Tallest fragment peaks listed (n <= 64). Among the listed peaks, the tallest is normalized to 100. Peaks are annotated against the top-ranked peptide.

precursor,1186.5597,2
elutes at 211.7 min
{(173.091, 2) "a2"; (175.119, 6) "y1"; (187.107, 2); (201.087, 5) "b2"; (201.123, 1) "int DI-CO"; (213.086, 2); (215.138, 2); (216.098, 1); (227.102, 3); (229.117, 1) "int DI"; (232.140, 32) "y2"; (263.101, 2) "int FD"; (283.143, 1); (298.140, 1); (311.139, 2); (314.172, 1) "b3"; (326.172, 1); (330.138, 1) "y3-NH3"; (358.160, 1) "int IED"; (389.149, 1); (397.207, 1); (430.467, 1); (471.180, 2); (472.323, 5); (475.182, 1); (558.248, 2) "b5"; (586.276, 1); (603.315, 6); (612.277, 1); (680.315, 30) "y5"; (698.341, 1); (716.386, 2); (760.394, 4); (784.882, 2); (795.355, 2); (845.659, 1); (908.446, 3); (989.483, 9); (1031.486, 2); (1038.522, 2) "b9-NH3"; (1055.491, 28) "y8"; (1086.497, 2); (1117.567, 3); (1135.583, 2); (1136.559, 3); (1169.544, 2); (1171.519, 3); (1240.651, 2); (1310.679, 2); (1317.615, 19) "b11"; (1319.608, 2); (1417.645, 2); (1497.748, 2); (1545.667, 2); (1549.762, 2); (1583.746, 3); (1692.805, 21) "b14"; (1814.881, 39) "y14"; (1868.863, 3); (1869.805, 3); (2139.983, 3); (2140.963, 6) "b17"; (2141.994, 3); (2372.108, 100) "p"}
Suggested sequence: AEIEDIREVFDLFDFWDGR (90%)
PTMs: none | Chemical formula: C109H154N26O34 | Error: -3.0 ppm | Intensity explained: 74% | Bonds covered: 7 of 18 | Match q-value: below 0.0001

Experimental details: Sample species: Schistosoma mansoni. Conditions of this sample: material: male head; time: adult, 45 days after mouse infection; sex: male. The digestion used trypsin.